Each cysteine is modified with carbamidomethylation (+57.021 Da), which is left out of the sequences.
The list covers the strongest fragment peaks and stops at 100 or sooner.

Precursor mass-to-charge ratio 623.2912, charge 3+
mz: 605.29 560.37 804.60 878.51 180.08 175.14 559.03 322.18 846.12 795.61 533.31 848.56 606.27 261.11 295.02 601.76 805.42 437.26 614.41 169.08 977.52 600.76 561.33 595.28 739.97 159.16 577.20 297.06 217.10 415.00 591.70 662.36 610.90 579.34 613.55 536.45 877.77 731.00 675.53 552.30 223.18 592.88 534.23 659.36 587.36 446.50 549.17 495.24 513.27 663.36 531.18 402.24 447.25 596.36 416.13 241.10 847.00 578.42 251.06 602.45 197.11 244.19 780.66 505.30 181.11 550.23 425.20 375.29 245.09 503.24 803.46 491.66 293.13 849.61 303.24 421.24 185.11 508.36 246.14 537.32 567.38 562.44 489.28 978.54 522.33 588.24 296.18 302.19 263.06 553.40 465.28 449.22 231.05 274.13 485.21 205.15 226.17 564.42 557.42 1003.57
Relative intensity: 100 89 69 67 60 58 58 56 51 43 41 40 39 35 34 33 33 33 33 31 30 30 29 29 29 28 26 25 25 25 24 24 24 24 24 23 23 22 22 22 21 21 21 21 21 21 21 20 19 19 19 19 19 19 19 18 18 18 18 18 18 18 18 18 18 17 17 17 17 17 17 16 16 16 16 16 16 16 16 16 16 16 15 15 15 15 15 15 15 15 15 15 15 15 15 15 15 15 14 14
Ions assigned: imm. W (159.16), y1 (175.14), b2 (261.11), y2 (303.24), y3 (402.24), b7-H2O++ (437.26), b7++ (446.50), y7++ (489.28), y4 (533.31), y9++ (610.90), y5 (662.36), y10++ (675.53), y11++ (739.97), y12++ (804.60), y6 (848.56), y6 iso1 (849.61), y7 (977.52), y7 iso1 (978.54)
Peptide: IM(+15.99)EEEDKEWEMVKR
Probability correct: 99%
Mods: oxidation on M2
Chemical formula: C79H126N20O28S2
Theoretical neutral mass: 1866.8492 Da
Precursor error: +1.4 ppm
Explained intensity: 21%
Bond coverage: 11 of 13
Protein: Uncharacterized protein (TB927.1.4230, Q4GYF5)
Protein positions: 231-244
Organism: Trypanosoma brucei

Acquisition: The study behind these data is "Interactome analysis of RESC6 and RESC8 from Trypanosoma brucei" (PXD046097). Taxon: Trypanosoma brucei. The sample: strain: procyclic form 29-13; material: mitochondrial extract; extract: streptavidin pulldown of biotinylated proteins; genotype: RESC6-TurboID, RESC14 RNAi. Proteins were proteolysed with trypsin. Note that the data were acquired on Orbitrap Fusion Lumos with HCD fragmentation. Fragment m/z values are accurate only to about 0.5.